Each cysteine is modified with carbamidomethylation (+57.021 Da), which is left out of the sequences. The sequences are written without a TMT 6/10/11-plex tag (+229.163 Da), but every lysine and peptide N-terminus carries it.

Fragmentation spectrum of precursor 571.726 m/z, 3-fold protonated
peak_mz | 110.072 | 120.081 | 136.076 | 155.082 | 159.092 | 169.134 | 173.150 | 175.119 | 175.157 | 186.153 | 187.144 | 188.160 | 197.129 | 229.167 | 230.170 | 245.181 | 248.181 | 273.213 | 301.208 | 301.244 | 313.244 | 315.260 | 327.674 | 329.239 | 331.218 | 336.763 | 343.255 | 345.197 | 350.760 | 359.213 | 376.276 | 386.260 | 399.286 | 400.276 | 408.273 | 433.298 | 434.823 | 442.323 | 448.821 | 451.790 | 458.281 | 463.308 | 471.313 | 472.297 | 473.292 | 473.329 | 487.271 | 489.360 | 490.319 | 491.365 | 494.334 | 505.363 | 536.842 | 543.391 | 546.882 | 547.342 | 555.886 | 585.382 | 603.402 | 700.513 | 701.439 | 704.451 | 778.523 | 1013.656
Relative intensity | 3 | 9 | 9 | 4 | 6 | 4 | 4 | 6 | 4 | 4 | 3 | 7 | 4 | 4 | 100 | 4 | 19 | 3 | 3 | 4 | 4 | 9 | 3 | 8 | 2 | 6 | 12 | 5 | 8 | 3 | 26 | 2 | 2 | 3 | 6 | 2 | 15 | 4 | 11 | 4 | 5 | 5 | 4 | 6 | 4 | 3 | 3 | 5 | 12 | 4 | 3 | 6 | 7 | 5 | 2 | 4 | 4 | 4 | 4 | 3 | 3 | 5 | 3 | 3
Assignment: IKPVITINK, probability 65%; else IKPVLTINK, probability 35%
Precursor neutral mass: 1712.156 Da
Peak assignments, assuming the first:
whole tag 230.170
a1 315.260
b1 343.255
b2(2+) 350.760
y1 376.276
b3(2+) 399.286
b4(2+) 448.821
y2-17 473.292
y2 490.319
b5(2+) 505.363
b6-18(2+) 546.882
b6(2+) 555.886
y3 603.402
b2 700.513
y4 704.451
y7 1013.656

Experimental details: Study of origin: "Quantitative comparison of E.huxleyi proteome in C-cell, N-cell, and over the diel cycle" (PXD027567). Sampled organism(s): Emiliania huxleyi. Digestion protease: trypsin. Setup: Q Exactive HF, HCD.